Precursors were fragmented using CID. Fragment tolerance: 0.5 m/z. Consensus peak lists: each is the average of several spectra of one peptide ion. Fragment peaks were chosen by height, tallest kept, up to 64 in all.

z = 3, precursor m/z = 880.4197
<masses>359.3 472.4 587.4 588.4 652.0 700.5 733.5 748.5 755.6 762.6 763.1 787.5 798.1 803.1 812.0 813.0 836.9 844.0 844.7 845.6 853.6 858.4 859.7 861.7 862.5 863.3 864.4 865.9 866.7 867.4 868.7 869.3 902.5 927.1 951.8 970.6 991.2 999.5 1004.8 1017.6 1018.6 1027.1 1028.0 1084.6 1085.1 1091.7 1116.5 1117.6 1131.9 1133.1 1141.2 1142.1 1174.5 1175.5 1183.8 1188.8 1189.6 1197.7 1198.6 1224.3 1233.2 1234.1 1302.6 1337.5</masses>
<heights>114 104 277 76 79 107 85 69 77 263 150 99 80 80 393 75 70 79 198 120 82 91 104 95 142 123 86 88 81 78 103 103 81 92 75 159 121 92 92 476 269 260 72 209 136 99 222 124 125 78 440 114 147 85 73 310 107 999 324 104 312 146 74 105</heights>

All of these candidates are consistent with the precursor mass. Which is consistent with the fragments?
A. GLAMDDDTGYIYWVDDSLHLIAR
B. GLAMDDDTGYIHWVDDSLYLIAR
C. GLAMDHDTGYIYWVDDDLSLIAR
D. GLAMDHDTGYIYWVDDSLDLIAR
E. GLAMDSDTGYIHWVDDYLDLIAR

(D)

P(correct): 0.99
Marked peaks:
y3: 359.3
y4: 472.4
y5: 587.4
y6: 700.5
y7: 787.5
y8: 902.5
y9: 1017.6
y10: 1116.5
y11: 1302.6
y11++: 652.0
y12++: 733.5
y22+++: 861.7
b11: 1174.5
b12: 1337.5
b13++: 762.6
b14++: 812.0
b15++: 869.3
b16++: 927.1
b17++: 970.6
b18++: 1027.1
b19++: 1084.6
b20++: 1141.2
b21++: 1197.7
b22++: 1233.2
b14-H2O++: 803.1
b21-H2O++: 1188.8
b22-H2O++: 1224.3
y5 M+1: 588.4
y9 M+1: 1018.6
y10 M+1: 1117.6
b11 M+1: 1175.5